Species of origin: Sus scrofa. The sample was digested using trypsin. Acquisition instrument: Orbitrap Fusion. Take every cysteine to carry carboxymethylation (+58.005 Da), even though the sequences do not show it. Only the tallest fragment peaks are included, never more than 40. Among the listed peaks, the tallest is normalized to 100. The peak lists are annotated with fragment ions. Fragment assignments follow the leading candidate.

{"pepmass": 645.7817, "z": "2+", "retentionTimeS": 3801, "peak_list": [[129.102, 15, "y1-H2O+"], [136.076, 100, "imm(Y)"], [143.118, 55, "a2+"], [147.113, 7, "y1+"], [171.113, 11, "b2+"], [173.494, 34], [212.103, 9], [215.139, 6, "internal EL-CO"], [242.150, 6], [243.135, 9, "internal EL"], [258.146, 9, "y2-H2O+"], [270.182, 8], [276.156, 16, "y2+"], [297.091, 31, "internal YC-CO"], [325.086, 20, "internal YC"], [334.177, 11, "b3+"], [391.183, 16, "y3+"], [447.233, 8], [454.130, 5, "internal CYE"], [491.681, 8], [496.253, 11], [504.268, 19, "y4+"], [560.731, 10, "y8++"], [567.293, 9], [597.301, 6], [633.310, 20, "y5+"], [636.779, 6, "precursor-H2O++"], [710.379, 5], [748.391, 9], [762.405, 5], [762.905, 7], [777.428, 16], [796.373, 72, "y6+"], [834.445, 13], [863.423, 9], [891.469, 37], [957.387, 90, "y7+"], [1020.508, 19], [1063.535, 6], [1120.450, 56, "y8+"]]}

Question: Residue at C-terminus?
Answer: Lysine, i.e. K.

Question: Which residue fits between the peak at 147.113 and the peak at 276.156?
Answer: For a gap of 129.043, the match is glutamate (E), with residue mass 129.043.

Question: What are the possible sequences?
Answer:
1) GLYCYELDEK (confidence 99%)